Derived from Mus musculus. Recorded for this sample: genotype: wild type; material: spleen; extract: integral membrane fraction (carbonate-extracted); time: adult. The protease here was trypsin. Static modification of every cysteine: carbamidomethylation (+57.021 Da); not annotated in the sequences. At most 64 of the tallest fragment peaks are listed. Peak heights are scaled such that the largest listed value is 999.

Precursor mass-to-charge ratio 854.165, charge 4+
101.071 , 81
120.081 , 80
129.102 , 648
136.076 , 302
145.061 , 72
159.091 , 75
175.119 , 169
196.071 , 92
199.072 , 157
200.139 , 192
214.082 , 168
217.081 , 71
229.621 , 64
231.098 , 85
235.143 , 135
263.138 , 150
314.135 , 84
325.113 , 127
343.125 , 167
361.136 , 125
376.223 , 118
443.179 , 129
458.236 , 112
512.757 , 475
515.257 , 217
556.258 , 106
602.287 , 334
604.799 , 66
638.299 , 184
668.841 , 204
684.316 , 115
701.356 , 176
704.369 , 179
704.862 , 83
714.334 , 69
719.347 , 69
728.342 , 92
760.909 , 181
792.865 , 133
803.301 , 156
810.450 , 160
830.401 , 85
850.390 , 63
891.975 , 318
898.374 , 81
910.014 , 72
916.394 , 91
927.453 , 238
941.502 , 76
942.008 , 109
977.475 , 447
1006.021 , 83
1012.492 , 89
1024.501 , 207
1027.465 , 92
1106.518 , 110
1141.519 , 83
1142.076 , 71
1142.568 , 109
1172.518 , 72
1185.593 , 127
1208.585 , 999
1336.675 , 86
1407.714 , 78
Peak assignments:
  175.119 y1
  458.236 y4
  229.621 y4++
  515.257 y5
  602.287 y6
  701.356 y7
  830.401 y8
  927.453 y9
  1024.501 y10
  512.757 y10++
  1208.585 y12
  604.799 y12++
  1336.675 y13
  668.841 y13++
  1407.714 y14
  704.369 y14++
  760.909 y15++
  810.450 y16++
  891.975 y17++
  941.502 y18++
  1006.021 y19++
  1142.076 y23++
  1185.593 y24++
  145.061 b2
  361.136 b4
  803.301 b8
  916.394 b9
  214.082 b3-H2O
  343.125 b4-H2O
  898.374 b9-H2O
  199.072 SE-H2O internal
  200.139 AK internal
  217.081 SE internal
  231.098 TE internal
  235.143 VY-CO internal
  263.138 VY internal
  314.135 SEP internal
  376.223 YVL internal
  443.179 EPDT internal
  556.258 PDTEI internal
  684.316 PDTEIQ internal
  101.071 immonium Q
  136.076 immonium Y
  942.008 y18++ isotope
  1142.568 y23++ isotope
Top candidate: GSSEPDTEIQSGGGTEVYVLAKPSPPEVSGPADR
Probability correct: 0.99